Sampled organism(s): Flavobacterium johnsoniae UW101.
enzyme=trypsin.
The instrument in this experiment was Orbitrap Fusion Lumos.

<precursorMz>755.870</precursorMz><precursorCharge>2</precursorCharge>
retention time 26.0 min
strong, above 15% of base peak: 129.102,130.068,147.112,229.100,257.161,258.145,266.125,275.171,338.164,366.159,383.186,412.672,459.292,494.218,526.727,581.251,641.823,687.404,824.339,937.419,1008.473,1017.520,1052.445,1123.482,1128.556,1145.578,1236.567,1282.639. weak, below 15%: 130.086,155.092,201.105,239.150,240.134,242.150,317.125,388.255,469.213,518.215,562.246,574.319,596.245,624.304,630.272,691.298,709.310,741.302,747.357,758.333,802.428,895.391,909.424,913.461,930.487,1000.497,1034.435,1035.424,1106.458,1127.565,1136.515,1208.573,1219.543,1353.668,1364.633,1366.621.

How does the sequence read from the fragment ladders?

Precursor m/z = 755.870, charge = 2+, neutral mass = 1509.725 Da.

y ladder, read from the C-terminal end, beginning with water plus a proton (19.018):
y1 147.112: +128.094 = K
y2 275.171: +128.059 = Q
y3 388.255: +113.084 = L/I
y4 459.292: +71.037 = A
y5 574.319: +115.027 = D
y6 687.404: +113.085 = L/I
y7 802.428: +115.024 = D
y8 930.487: +128.059 = Q
y9 1017.520: +87.033 = S
y10 1145.578: +128.058 = Q
y11 1282.639: +137.061 = H
y12 1353.668: +71.029 = A
Gap from the last y ion to MH+: 157.06 = M with the terminal +26.02

b ions in order from the N-terminus, measured from a proton (1.007):
b2 229.100: +228.093 = a gap (could be D + L/I, or E + V, or M + P, or N + N, in either order)
b3 366.159: +137.059 = H
b4 494.218: +128.059 = Q
b5 581.251: +87.033 = S
b6 709.310: +128.059 = Q
b7 824.339: +115.029 = D
b8 937.419: +113.080 = L/I
b9 1052.445: +115.026 = D
b10 1123.482: +71.037 = A
b11 1236.567: +113.085 = L/I
b12 1364.633: +128.066 = Q
Step from the final b ion to the whole peptide (MH+ - H2O): 128.09 = K

The spectrum is assigned to [Delta:H(2)C(2)]-MAHQSQDLDAIQK, calculated mass 1509.725 Da. Caveat: nothing in these steps tells L from I.

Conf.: highly likely, 90%
Marked peaks:
129.102: y1-H2O
130.068: a1
130.086: y1-NH3
147.112: y1
201.105: a2
229.100: b2
242.150: internal IQ
257.161: y2-H2O
258.145: y2-NH3
266.125: internal HQ
275.171: y2
338.164: a3
366.159: b3
388.255: y3
412.672: b7++
459.292: y4
469.213: b8++
494.218: b4
518.215: b9-NH3++
526.727: b9++
562.246: b10++
574.319: y5
581.251: b5
641.823: y11++
687.404: y6
691.298: b6-H2O
709.310: b6
747.357: p-NH3++
802.428: y7
824.339: b7
909.424: a8
913.461: y8-NH3
930.487: y8
937.419: b8
1000.497: y9-NH3
1017.520: y9
1034.435: b9-H2O
1035.424: b9-NH3
1052.445: b9
1106.458: b10-NH3
1123.482: b10
1127.565: y10-H2O
1128.556: y10-NH3
1145.578: y10
1208.573: a11
1219.543: b11-NH3
1236.567: b11
1282.639: y11
1353.668: y12
1364.633: b12